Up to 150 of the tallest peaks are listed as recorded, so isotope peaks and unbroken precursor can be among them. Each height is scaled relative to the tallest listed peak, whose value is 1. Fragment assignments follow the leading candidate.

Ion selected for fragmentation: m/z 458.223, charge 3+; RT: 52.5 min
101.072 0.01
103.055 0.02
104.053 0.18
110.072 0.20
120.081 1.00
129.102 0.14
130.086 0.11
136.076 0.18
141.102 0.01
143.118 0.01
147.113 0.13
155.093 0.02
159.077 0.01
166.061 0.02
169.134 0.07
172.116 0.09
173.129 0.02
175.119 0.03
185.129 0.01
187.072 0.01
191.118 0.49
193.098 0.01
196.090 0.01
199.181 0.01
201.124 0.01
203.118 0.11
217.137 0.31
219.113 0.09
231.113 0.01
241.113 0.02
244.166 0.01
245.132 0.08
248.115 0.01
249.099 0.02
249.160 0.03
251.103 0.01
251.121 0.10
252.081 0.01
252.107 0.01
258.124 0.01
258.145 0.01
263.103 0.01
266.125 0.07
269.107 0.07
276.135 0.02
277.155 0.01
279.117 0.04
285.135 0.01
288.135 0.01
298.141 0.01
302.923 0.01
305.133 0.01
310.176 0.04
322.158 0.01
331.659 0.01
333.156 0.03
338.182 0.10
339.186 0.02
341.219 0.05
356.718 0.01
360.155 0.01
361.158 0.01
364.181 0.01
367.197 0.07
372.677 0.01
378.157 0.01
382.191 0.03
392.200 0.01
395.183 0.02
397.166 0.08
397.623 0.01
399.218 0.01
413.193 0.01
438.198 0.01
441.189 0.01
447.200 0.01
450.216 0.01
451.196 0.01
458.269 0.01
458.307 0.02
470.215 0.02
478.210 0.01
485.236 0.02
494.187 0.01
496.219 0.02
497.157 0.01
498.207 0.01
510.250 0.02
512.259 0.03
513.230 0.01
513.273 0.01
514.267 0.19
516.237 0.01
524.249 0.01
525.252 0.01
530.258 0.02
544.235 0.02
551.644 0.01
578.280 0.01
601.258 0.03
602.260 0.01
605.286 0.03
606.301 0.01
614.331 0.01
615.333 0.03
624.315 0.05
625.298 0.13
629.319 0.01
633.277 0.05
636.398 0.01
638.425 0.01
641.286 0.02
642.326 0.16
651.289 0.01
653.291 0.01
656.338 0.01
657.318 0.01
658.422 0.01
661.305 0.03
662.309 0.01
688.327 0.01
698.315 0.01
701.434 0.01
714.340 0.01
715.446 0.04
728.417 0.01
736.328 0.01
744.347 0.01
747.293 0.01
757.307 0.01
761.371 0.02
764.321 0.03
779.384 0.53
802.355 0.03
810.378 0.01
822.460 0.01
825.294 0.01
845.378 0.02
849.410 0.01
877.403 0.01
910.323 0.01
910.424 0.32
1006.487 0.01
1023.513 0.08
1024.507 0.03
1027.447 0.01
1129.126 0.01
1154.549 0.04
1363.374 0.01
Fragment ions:
y1 147.113
y2 310.176
y3 367.197
y4 514.267
y5 642.326
y6 779.384
y7 910.424
y8 1023.513
y8++ 512.259
y9 1154.549
b2 219.113
y1-H2O 129.102
y1-NH3 130.086
y5-NH3 625.298
y7-NH3++ 447.200
y8-NH3 1006.487
a2 191.118
a3 322.158
int. ML-CO 217.137
int. MH-CO 241.113
int. ML 245.132
int. FM-CO 251.121
int. HQ 266.125
int. MH 269.107
int. QF 276.135
int. FM 279.117
int. QFG 333.156
int. LMH 382.191
int. FML 392.200
int. MHQ 397.166
int. HQF 413.193
int. HQFG 470.215
int. QFGY 496.219
int. LMHQ 510.250
int. MLMH 513.230
int. MHQF 544.235
immonium Q 101.072
immonium M 104.053
immonium H 110.072
immonium F 120.081
immonium Y 136.076
Potential peptides:
  AFMLMHQFGYK (prob. 0.99)
PTMs: none; Elemental formula: C65H93N15O14S2; Monoisotopic mass: 1371.6468 Da; Explained intensity: 76%; Backbone bonds with an ion: 9 of 10
Apparently also in the isolation window: SLGISLGIR (2+), giving y1 175.119, b2 201.124, b3 258.145, y4 458.307, y6 658.422, y7 715.446

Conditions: Recorded for this sample: organism: Treponema phagedenis; material: cell pellet. Digest: trypsin. Data were collected on Q Exactive.